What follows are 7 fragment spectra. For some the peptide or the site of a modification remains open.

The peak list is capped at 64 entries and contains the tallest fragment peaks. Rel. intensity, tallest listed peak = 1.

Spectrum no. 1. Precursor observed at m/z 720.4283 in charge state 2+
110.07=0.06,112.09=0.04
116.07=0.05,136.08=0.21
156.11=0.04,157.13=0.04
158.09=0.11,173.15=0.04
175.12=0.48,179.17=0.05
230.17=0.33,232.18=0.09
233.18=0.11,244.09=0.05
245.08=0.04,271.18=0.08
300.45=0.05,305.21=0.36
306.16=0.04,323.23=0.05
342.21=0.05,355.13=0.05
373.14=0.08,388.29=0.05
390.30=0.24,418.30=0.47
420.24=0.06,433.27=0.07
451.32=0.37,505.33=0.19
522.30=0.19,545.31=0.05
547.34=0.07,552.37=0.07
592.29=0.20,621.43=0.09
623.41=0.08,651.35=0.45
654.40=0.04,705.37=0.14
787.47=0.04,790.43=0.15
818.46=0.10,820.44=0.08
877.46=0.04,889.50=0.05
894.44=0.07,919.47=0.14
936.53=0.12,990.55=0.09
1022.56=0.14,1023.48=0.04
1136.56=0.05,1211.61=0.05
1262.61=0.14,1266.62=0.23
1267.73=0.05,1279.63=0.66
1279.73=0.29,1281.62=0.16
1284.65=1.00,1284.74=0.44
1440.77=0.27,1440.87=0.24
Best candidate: [+304.2071]-LSPNAW[+15.9949]K[+304.2071]
Match probability: 0.40
Other candidates: anything else, 0.60
Precursor neutral mass: 1438.842 Da
Interpreted peaks:
110.07=0.06 (?),112.09=0.04 (?)
116.07=0.05 (?),136.08=0.21 (?)
156.11=0.04 (?),157.13=0.04 (?)
158.09=0.11 (?),173.15=0.04 (?)
175.12=0.48 (?),179.17=0.05 (?)
230.17=0.33 (?),232.18=0.09 (?)
233.18=0.11 (?),244.09=0.05 (?)
245.08=0.04 (?),271.18=0.08 (?)
300.45=0.05 (?),305.21=0.36 (intact tag)
306.16=0.04 (?),323.23=0.05 (?)
342.21=0.05 (?),355.13=0.05 (?)
373.14=0.08 (?),388.29=0.05 (?)
390.30=0.24 (a1),418.30=0.47 (b1)
420.24=0.06 (?),433.27=0.07 (?)
451.32=0.37 (y1),505.33=0.19 (b2)
522.30=0.19 (?),545.31=0.05 (?)
547.34=0.07 (?),552.37=0.07 (?)
592.29=0.20 (?),621.43=0.09 (?)
623.41=0.08 (?),651.35=0.45 (?)
654.40=0.04 (?),705.37=0.14 (?)
787.47=0.04 (b5),790.43=0.15 (?)
818.46=0.10 (?),820.44=0.08 (?)
877.46=0.04 (?),889.50=0.05 (?)
894.44=0.07 (?),919.47=0.14 (?)
936.53=0.12 (?),990.55=0.09 (?)
1022.56=0.14 (y6),1023.48=0.04 (?)
1136.56=0.05 (?),1211.61=0.05 (?)
1262.61=0.14 (?),1266.62=0.23 (?)
1267.73=0.05 (?),1279.63=0.66 (?)
1279.73=0.29 (?),1281.62=0.16 (?)
1284.65=1.00 (?),1284.74=0.44 (?)
1440.77=0.27 (?),1440.87=0.24 (?)

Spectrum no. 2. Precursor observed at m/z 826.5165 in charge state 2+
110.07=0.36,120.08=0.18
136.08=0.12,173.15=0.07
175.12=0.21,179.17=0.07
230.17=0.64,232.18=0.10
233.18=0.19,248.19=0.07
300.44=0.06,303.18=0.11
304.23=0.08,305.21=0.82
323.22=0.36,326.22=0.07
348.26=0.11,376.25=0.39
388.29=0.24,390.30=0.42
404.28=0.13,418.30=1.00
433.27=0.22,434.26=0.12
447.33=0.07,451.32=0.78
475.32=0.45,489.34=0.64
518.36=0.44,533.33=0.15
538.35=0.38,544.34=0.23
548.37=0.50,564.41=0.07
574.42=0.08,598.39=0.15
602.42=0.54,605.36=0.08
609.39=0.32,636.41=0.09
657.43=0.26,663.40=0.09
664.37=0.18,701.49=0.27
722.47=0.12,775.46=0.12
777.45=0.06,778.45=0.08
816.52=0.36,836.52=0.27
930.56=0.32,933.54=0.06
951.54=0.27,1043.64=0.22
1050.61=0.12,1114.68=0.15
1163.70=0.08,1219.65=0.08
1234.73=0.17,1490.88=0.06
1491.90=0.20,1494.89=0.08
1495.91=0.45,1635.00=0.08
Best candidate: [+304.2071]-IALVDNLASK[+304.2071]
Match probability: 0.99
Monoisotopic mass: 1651.0166 Da
Protein match: Unconventional myosin-Id (MYO1D, O94832)
Precursor neutral mass: 1651.018 Da
Interpreted peaks:
110.07=0.36 (?),120.08=0.18 (?)
136.08=0.12 (?),173.15=0.07 (?)
175.12=0.21 (?),179.17=0.07 (?)
230.17=0.64 (?),232.18=0.10 (?)
233.18=0.19 (?),248.19=0.07 (?)
300.44=0.06 (?),303.18=0.11 (?)
304.23=0.08 (?),305.21=0.82 (intact tag)
323.22=0.36 (?),326.22=0.07 (?)
348.26=0.11 (?),376.25=0.39 (?)
388.29=0.24 (?),390.30=0.42 (a1)
404.28=0.13 (?),418.30=1.00 (b1)
433.27=0.22 (?),434.26=0.12 (?)
447.33=0.07 (?),451.32=0.78 (y1)
475.32=0.45 (?),489.34=0.64 (b2)
518.36=0.44 (?),533.33=0.15 (?)
538.35=0.38 (y2),544.34=0.23 (?)
548.37=0.50 (?),564.41=0.07 (?)
574.42=0.08 (a3),598.39=0.15 (?)
602.42=0.54 (b3),605.36=0.08 (?)
609.39=0.32 (y3),636.41=0.09 (?)
657.43=0.26 (?),663.40=0.09 (?)
664.37=0.18 (?),701.49=0.27 (b4)
722.47=0.12 (y4),775.46=0.12 (?)
777.45=0.06 (?),778.45=0.08 (?)
816.52=0.36 (b5),836.52=0.27 (y5)
930.56=0.32 (b6),933.54=0.06 (y6-H2O)
951.54=0.27 (y6),1043.64=0.22 (b7)
1050.61=0.12 (y7),1114.68=0.15 (b8)
1163.70=0.08 (y8),1219.65=0.08 (?)
1234.73=0.17 (y9),1490.88=0.06 (?)
1491.90=0.20 (?),1494.89=0.08 (?)
1495.91=0.45 (?),1635.00=0.08 (?)

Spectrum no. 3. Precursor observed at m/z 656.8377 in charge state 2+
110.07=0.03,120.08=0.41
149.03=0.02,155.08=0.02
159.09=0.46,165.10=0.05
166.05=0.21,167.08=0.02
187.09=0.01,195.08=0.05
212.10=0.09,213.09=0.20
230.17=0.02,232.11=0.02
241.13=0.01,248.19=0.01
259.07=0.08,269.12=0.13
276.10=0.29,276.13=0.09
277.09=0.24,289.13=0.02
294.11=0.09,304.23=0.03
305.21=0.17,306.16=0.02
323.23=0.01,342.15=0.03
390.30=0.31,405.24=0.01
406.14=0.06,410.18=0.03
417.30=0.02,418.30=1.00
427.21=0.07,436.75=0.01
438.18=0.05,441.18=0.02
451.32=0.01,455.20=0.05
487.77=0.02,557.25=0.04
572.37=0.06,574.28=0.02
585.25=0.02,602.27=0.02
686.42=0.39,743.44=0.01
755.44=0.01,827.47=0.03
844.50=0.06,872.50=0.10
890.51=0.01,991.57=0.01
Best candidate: [+304.2071]-IPGNWFQM[+15.9949]
Match probability: 0.99
Monoisotopic mass: 1311.6606 Da
Protein match: Filamin-C (FLNC, Q14315)
Precursor neutral mass: 1311.661 Da
Interpreted peaks:
110.07=0.03 (?),120.08=0.41 (imm(F))
149.03=0.02 (?),155.08=0.02 (internal PG)
159.09=0.46 (imm(W)),165.10=0.05 (?)
166.05=0.21 (y1),167.08=0.02 (?)
187.09=0.01 (?),195.08=0.05 (?)
212.10=0.09 (?),213.09=0.20 (?)
230.17=0.02 (?),232.11=0.02 (?)
241.13=0.01 (?),248.19=0.01 (?)
259.07=0.08 (?),269.12=0.13 (internal PGN)
276.10=0.29 (y2-H2O),276.13=0.09 (internal FQ)
277.09=0.24 (y2-NH3),289.13=0.02 (?)
294.11=0.09 (y2),304.23=0.03 (?)
305.21=0.17 (intact tag),306.16=0.02 (?)
323.23=0.01 (?),342.15=0.03 (?)
390.30=0.31 (a1),405.24=0.01 (?)
406.14=0.06 (?),410.18=0.03 (?)
417.30=0.02 (?),418.30=1.00 (b1)
427.21=0.07 (?),436.75=0.01 (?)
438.18=0.05 (?),441.18=0.02 (y3)
451.32=0.01 (?),455.20=0.05 (internal PGNW)
487.77=0.02 (?),557.25=0.04 (?)
572.37=0.06 (b3),574.28=0.02 (?)
585.25=0.02 (?),602.27=0.02 (internal PGNWF)
686.42=0.39 (b4),743.44=0.01 (?)
755.44=0.01 (?),827.47=0.03 (?)
844.50=0.06 (a5),872.50=0.10 (b5)
890.51=0.01 (?),991.57=0.01 (?)

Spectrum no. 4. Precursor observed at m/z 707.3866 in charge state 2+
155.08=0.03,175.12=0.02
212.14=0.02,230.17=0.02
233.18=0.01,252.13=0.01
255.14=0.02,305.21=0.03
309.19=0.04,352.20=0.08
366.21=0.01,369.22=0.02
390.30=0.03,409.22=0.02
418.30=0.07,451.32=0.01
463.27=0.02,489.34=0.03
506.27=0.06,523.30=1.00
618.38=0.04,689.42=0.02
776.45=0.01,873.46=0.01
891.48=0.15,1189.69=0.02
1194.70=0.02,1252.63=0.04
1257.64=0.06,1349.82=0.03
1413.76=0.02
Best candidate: [+304.2071]-LAEASDPGPPR
Match probability: 0.99
Monoisotopic mass: 1412.7584 Da
Protein match: LIM domain-binding protein 3 (LDB3, O75112)
Precursor neutral mass: 1412.759 Da
Interpreted peaks:
155.08=0.03 (internal PG),175.12=0.02 (y1)
212.14=0.02 (?),230.17=0.02 (?)
233.18=0.01 (?),252.13=0.01 (internal PGP)
255.14=0.02 (y2-NH3),305.21=0.03 (intact tag)
309.19=0.04 (?),352.20=0.08 (y3-NH3)
366.21=0.01 (?),369.22=0.02 (y3)
390.30=0.03 (a1),409.22=0.02 (y4-NH3)
418.30=0.07 (b1),451.32=0.01 (?)
463.27=0.02 (?),489.34=0.03 (b2)
506.27=0.06 (y5-NH3),523.30=1.00 (y5)
618.38=0.04 (b3),689.42=0.02 (b4)
776.45=0.01 (b5),873.46=0.01 (b6-H2O)
891.48=0.15 (b6),1189.69=0.02 (?)
1194.70=0.02 (?),1252.63=0.04 (?)
1257.64=0.06 (?),1349.82=0.03 (?)
1413.76=0.02 (precursor)

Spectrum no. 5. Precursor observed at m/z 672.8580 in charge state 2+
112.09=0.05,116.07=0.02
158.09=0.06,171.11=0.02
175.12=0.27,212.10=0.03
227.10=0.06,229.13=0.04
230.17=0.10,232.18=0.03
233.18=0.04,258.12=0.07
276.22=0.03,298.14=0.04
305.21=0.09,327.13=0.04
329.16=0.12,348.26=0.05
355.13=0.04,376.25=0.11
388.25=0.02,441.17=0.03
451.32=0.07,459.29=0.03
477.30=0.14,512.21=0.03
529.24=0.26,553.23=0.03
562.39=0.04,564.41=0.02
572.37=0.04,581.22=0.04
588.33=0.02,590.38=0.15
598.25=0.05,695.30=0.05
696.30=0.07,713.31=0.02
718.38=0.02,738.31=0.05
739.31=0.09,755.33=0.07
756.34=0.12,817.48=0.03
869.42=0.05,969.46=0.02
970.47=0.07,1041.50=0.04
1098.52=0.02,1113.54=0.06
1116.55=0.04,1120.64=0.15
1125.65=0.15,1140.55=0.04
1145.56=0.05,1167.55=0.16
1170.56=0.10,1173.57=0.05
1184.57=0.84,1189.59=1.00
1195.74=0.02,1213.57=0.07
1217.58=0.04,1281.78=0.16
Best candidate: [+304.2071]-ATLPEAD[-18.0106]GER
Match probability: 0.55
Other candidates: [+304.2071]-ATLPEADGE[-18.0106]R, 0.30
Same sequence; the site is what is uncertain.
Protein match: Alpha-actinin-2 (ACTN2, P35609)
Precursor neutral mass: 1343.701 Da
Interpreted peaks, taking the likeliest candidate:
112.09=0.05 (imm(R-NH3)),116.07=0.02 (?)
158.09=0.06 (y1-NH3),171.11=0.02 (?)
175.12=0.27 (y1),212.10=0.03 (?)
227.10=0.06 (?),229.13=0.04 (?)
230.17=0.10 (?),232.18=0.03 (?)
233.18=0.04 (?),258.12=0.07 (?)
276.22=0.03 (?),298.14=0.04 (internal PEA)
305.21=0.09 (intact tag),327.13=0.04 (?)
329.16=0.12 (?),348.26=0.05 (a1)
355.13=0.04 (internal EAD[-18.0106]G),376.25=0.11 (b1)
388.25=0.02 (?),441.17=0.03 (y4-NH3)
451.32=0.07 (?),459.29=0.03 (b2-H2O)
477.30=0.14 (b2),512.21=0.03 (y5-NH3)
529.24=0.26 (y5),553.23=0.03 (?)
562.39=0.04 (a3),564.41=0.02 (?)
572.37=0.04 (b3-H2O),581.22=0.04 (internal PEAD[-18.0106]GE)
588.33=0.02 (?),590.38=0.15 (b3)
598.25=0.05 (?),695.30=0.05 (?)
696.30=0.07 (?),713.31=0.02 (?)
718.38=0.02 (?),738.31=0.05 (y7-NH3)
739.31=0.09 (?),755.33=0.07 (y7)
756.34=0.12 (?),817.48=0.03 (?)
869.42=0.05 (?),969.46=0.02 (y9)
970.47=0.07 (?),1041.50=0.04 (?)
1098.52=0.02 (?),1113.54=0.06 (?)
1116.55=0.04 (?),1120.64=0.15 (?)
1125.65=0.15 (?),1140.55=0.04 (?)
1145.56=0.05 (?),1167.55=0.16 (?)
1170.56=0.10 (?),1173.57=0.05 (?)
1184.57=0.84 (?),1189.59=1.00 (?)
1195.74=0.02 (?),1213.57=0.07 (?)
1217.58=0.04 (?),1281.78=0.16 (?)

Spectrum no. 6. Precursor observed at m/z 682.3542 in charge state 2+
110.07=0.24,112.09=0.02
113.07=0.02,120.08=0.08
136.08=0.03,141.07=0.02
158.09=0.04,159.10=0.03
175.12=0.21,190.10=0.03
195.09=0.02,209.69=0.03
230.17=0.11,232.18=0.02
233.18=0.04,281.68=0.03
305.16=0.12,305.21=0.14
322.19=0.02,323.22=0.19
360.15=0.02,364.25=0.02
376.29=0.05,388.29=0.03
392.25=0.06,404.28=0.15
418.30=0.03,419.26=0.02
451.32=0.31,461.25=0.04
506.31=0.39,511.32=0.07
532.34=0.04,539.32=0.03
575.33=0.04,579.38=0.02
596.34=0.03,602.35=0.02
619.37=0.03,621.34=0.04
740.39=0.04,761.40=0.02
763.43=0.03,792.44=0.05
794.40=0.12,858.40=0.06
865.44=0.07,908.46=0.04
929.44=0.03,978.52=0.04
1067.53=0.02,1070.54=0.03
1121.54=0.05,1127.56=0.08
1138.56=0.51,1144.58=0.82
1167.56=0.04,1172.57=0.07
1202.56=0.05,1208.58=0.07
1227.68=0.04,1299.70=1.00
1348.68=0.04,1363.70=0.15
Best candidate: [+304.2071]-SFGM[+15.9949]DAIFR
Match probability: 0.99
Monoisotopic mass: 1362.6927 Da
Protein match: Laminin subunit alpha-2 (LAMA2, P24043)
Precursor neutral mass: 1362.694 Da
Interpreted peaks:
110.07=0.24 (?),112.09=0.02 (imm(R-NH3))
113.07=0.02 (?),120.08=0.08 (imm(F))
136.08=0.03 (?),141.07=0.02 (?)
158.09=0.04 (y1-NH3),159.10=0.03 (?)
175.12=0.21 (y1),190.10=0.03 (?)
195.09=0.02 (?),209.69=0.03 (?)
230.17=0.11 (?),232.18=0.02 (?)
233.18=0.04 (?),281.68=0.03 (?)
305.16=0.12 (y2-NH3),305.21=0.14 (intact tag)
322.19=0.02 (y2),323.22=0.19 (?)
360.15=0.02 (?),364.25=0.02 (a1)
376.29=0.05 (?),388.29=0.03 (?)
392.25=0.06 (b1),404.28=0.15 (?)
418.30=0.03 (?),419.26=0.02 (?)
451.32=0.31 (?),461.25=0.04 (?)
506.31=0.39 (y4),511.32=0.07 (a2)
532.34=0.04 (?),539.32=0.03 (b2)
575.33=0.04 (?),579.38=0.02 (?)
596.34=0.03 (b3),602.35=0.02 (?)
619.37=0.03 (?),621.34=0.04 (y5)
740.39=0.04 (?),761.40=0.02 (y7-CH4SO)
763.43=0.03 (?),792.44=0.05 (?)
794.40=0.12 (b5-CH4SO),858.40=0.06 (b5)
865.44=0.07 (b6-CH4SO),908.46=0.04 (y8-CH4SO)
929.44=0.03 (b6),978.52=0.04 (b7-CH4SO)
1067.53=0.02 (?),1070.54=0.03 (?)
1121.54=0.05 (?),1127.56=0.08 (?)
1138.56=0.51 (?),1144.58=0.82 (?)
1167.56=0.04 (?),1172.57=0.07 (?)
1202.56=0.05 (?),1208.58=0.07 (?)
1227.68=0.04 (?),1299.70=1.00 (?)
1348.68=0.04 (?),1363.70=0.15 (precursor)

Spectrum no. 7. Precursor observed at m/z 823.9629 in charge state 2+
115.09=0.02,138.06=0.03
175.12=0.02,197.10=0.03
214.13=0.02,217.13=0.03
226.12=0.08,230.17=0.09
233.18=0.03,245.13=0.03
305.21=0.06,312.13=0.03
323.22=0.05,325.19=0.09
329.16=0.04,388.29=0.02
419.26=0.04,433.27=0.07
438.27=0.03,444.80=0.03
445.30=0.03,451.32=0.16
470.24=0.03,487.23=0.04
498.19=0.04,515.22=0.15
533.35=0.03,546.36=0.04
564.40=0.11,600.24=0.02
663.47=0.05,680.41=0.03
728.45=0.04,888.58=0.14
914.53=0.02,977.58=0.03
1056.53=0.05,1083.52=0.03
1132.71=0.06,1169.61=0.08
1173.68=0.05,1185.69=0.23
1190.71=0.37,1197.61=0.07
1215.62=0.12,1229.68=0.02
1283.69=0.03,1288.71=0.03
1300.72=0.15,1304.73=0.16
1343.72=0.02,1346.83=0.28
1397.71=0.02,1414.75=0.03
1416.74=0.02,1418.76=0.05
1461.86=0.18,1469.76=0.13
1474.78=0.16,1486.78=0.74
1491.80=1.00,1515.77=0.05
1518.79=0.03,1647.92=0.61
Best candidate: ADDGRPFPQVIK[+304.2071]
Match probability: 0.85
Other candidates: anything else, 0.15
Monoisotopic mass: 1645.9112 Da
Protein match: Fructose-bisphosphate aldolase A (ALDOA, P04075)
Precursor neutral mass: 1645.911 Da
Interpreted peaks:
115.09=0.02 (?),138.06=0.03 (?)
175.12=0.02 (?),197.10=0.03 (?)
214.13=0.02 (?),217.13=0.03 (?)
226.12=0.08 (?),230.17=0.09 (?)
233.18=0.03 (?),245.13=0.03 (?)
305.21=0.06 (intact tag),312.13=0.03 (?)
323.22=0.05 (?),325.19=0.09 (?)
329.16=0.04 (?),388.29=0.02 (?)
419.26=0.04 (?),433.27=0.07 (?)
438.27=0.03 (?),444.80=0.03 (?)
445.30=0.03 (?),451.32=0.16 (y1)
470.24=0.03 (?),487.23=0.04 (a5)
498.19=0.04 (b5-NH3),515.22=0.15 (b5)
533.35=0.03 (?),546.36=0.04 (?)
564.40=0.11 (y2),600.24=0.02 (?)
663.47=0.05 (y3),680.41=0.03 (?)
728.45=0.04 (?),888.58=0.14 (y5)
914.53=0.02 (?),977.58=0.03 (?)
1056.53=0.05 (?),1083.52=0.03 (b10)
1132.71=0.06 (y7),1169.61=0.08 (?)
1173.68=0.05 (?),1185.69=0.23 (?)
1190.71=0.37 (?),1197.61=0.07 (?)
1215.62=0.12 (?),1229.68=0.02 (?)
1283.69=0.03 (?),1288.71=0.03 (?)
1300.72=0.15 (?),1304.73=0.16 (?)
1343.72=0.02 (?),1346.83=0.28 (?)
1397.71=0.02 (?),1414.75=0.03 (?)
1416.74=0.02 (?),1418.76=0.05 (?)
1461.86=0.18 (?),1469.76=0.13 (?)
1474.78=0.16 (?),1486.78=0.74 (?)
1491.80=1.00 (?),1515.77=0.05 (?)
1518.79=0.03 (?),1647.92=0.61 (?)

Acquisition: The sample comes from Homo sapiens. Digestion enzyme: trypsin. Note that the instrument was Q Exactive HF-X. Fragment m/z values are singly charged equivalents where a charge could be assigned, and as recorded otherwise.